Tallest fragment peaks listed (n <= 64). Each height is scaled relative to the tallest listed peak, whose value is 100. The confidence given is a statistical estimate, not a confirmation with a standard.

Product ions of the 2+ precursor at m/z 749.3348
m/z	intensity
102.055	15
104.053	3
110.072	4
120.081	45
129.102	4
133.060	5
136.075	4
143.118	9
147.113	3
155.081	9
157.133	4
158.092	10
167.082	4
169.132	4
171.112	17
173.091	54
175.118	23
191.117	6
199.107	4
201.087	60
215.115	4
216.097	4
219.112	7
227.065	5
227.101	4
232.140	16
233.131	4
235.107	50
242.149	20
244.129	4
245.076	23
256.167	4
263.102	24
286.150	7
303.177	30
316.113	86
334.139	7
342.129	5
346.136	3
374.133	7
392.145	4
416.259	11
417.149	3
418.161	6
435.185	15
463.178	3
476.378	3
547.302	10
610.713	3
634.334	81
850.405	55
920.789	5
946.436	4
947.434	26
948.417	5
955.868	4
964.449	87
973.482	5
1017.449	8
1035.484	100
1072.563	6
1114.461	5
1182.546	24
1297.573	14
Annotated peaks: {"1035.484": "y10", "964.449": "y9", "316.113": "b3", "634.334": "y6", "201.087": "b2", "850.405": "y8", "173.091": "a2", "235.107": "internal DF-CO", "120.081": "immonium F", "303.177": "y3", "947.434": "y9-NH3", "1182.546": "y11", "263.102": "internal DF", "245.076": "internal ED", "175.118": "y1", "242.149": "internal IAG", "232.140": "y2", "102.055": "immonium E", "435.185": "a4", "1297.573": "y12", "416.259": "y4", "547.302": "y5", "158.092": "y1-NH3", "334.139": "internal DFA", "286.150": "y3-NH3", "219.112": "internal FA", "374.133": "internal EDF-H2O", "191.117": "internal FA-CO", "227.065": "internal ED-H2O", "392.145": "internal EDF", "946.436": "y9-H2O", "216.097": "internal NT", "215.115": "y2-NH3", "463.178": "b4", "104.053": "immonium M"}
Top candidate: AEDFANTDSMIAGR
Reliability: secure
Molecular formula: C61H96N18O24S; Precursor error: -1.0 ppm; Share of listed intensity explained: 86%; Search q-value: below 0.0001; Residues the ladder does not order: A1-E2, T7-D8

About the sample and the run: The sample: material: cell pellet. Protease for the digest: trypsin. Measurements were performed with Q Exactive as the instrument.